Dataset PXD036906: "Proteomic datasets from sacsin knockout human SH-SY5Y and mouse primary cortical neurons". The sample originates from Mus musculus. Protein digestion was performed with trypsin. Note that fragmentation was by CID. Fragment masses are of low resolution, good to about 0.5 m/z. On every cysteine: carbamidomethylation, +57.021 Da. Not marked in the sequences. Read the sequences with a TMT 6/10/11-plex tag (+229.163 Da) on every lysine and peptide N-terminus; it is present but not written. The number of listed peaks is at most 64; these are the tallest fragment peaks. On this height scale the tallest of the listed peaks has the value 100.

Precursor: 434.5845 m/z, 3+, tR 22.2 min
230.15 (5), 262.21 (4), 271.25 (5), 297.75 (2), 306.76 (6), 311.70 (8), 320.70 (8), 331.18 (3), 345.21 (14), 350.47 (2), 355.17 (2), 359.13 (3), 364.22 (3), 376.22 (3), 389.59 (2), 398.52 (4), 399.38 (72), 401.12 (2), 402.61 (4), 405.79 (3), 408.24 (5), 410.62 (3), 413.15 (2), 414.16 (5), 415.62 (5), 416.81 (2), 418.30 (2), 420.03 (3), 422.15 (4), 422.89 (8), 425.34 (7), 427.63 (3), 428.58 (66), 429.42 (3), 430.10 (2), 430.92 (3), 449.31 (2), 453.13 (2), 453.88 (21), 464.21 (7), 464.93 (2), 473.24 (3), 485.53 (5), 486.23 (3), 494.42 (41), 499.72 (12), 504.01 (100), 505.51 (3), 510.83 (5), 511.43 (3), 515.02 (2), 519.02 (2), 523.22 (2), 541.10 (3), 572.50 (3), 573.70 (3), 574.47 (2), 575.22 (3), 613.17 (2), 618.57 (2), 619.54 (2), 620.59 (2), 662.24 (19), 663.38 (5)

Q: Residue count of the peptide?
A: Its length is 10 residues.

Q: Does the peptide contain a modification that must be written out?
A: No, there is none to report.

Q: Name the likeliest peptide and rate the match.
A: SHSVSSSILR 85%; or other 15%

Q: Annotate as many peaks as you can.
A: 662.24: y6; 311.70: b4-H2O^2; 428.58: prec-H2O^3; 663.38: y6 13C

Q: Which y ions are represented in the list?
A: y6.

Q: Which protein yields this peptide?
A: Serine/threonine-protein phosphatase 6 regulatory subunit 2 (Ppp6r2, Q8R3Q2), residues 297 to 306.